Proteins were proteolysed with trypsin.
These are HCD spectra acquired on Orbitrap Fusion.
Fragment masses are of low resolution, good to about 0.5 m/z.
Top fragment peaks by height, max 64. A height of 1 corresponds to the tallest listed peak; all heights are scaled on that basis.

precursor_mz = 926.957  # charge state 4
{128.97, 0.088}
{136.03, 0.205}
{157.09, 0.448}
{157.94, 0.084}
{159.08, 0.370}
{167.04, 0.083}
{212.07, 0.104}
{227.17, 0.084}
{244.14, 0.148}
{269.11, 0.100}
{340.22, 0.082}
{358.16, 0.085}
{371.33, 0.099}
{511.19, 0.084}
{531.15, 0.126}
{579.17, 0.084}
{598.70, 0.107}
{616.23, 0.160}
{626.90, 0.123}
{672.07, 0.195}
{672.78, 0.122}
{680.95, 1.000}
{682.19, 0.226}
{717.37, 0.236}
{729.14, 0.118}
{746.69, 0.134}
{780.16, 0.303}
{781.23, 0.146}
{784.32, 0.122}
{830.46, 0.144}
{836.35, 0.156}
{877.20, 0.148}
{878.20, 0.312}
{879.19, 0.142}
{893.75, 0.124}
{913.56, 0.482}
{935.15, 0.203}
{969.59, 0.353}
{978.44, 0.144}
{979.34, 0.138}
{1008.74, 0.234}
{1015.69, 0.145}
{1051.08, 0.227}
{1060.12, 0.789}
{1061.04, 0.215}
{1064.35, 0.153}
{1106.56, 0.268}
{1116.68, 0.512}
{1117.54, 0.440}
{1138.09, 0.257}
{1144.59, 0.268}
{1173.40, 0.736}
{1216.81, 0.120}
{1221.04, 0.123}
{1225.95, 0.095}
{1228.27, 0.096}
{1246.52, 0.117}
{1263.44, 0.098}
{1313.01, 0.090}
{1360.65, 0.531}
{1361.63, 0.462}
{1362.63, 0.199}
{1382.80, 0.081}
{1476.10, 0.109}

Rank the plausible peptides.
KELKEGDIPEIEWWDSYIIPNGFDLTEENPK [firm]

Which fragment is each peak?
680.95: y12²⁺; 1060.12: b17²⁺; 1173.40: b19²⁺; 1360.65: y12; 1116.68: b18²⁺; 913.56: b8; 1361.63: y12 M+1; 159.08: immonium W; 969.59: b16-H2O²⁺; 717.37: y6; 1051.08: b17-H2O²⁺; 136.03: immonium Y; 935.15: b15²⁺; 616.23: y5; 244.14: y2; 830.46: y7; 978.44: b16²⁺; 626.90: b11²⁺; 1246.52: y11-NH3; 371.33: b3; 1263.44: y11; 358.16: y3; 227.17: y2-NH3; 340.22: y3-H2O

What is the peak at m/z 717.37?
Assignment for m/z 717.37: y6, i.e. the last 6 residues (TEENPK), charge 1+.